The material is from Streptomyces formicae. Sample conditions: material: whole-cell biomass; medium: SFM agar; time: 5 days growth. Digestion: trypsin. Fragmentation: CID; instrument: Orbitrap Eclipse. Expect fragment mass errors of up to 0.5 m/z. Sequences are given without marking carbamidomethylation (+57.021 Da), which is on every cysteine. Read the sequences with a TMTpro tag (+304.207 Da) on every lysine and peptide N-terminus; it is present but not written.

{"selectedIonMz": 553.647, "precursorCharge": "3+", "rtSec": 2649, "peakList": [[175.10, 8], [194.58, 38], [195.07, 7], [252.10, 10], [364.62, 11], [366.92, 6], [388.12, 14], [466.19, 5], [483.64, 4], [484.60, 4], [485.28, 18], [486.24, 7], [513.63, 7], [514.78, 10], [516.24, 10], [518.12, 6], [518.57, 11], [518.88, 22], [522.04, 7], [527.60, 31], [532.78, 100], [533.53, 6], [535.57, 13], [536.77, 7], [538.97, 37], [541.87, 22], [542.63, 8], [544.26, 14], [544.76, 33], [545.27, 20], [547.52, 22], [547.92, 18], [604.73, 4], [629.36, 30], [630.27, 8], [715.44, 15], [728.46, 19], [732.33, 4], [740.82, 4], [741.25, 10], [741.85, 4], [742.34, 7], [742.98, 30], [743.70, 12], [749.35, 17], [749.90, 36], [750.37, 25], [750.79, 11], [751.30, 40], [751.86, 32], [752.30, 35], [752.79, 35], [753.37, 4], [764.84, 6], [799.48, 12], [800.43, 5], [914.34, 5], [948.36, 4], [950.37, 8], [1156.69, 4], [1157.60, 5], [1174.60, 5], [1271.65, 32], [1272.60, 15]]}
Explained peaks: y1 +R = 175.10, y3 +GR = 388.12, y3(2+) = 194.58, y4(2+) +D = 252.10, y6 +TQ = 732.33, y6(2+) = 366.92, y8(2+) +AQ = 466.19, b3 +GPG = 516.24, b4 +L = 629.36, b5 +V = 728.46, b6 +A = 799.48, b8(2+) +QT = 514.78, b9 +Q = 1156.69, b10 +D = 1271.65, b12(2+) +GR = 742.98, y4-H2O = 485.28, parent-H2O(3+) = 547.92, b4 M+1 = 630.27, b6 M+1 = 800.43, b10 M+1 = 1272.60
Interpretation: GPGLVAQTQDGRR, 0.99
PTMs: only the fixed ones | Chemical formula: C63[13C]7H120N22[15N]2O22 | Monoisotopic mass: 1657.9185 Da | Backbone bonds with an ion: 9 of 12 | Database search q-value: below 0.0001 | Observed mass: 1657.919 Da | Order taken from the database: G1-G3, G11-R12